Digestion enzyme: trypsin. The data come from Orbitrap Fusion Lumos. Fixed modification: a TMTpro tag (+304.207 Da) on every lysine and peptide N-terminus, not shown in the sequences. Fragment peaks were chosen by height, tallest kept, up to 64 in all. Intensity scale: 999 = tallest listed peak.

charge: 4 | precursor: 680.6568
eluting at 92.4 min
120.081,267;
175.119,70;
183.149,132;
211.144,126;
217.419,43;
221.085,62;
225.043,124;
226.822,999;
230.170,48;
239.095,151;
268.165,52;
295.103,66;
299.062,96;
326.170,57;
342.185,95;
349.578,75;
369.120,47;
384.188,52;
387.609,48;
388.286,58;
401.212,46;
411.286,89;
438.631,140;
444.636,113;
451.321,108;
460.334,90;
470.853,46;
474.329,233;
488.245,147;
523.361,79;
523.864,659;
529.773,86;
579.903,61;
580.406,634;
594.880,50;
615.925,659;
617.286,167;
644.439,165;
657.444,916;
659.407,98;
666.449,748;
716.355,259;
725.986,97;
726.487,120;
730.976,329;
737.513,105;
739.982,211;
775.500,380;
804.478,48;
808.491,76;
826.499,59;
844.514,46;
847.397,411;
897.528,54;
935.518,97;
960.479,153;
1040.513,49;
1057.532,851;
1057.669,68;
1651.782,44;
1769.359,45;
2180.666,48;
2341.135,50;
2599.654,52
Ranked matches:
#1 KPIVLATFAIPLMVESPER (prob. 0.99)
Calculated mass: 2718.6003 Da
Error: -0.8 ppm
Bond coverage: 16 of 18
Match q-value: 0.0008
Protein's organism: Bdellovibrio bacteriovorus
Cleavage: one end was not made by the enzyme
Peak identities: 175.119 is y1; 401.212 is y3; 488.245 is y4; 617.286 is y5; 716.355 is y6; 847.397 is y7; 960.479 is y8; 1057.532 is y9; 737.513 is b1; 474.329 is b3 2+; 523.864 is b4 2+; 580.406 is b5 2+; 615.925 is b6 2+; 666.449 is b7 2+; 739.982 is b8 2+; 775.500 is b9 2+; 384.188 is y3-NH3; 1040.513 is y9-NH3; 657.444 is b7-H2O 2+; 730.976 is b8-H2O 2+; 183.149 is int PI-CO; 211.144 is int PI; 342.185 is int PLM; 120.081 is immonium F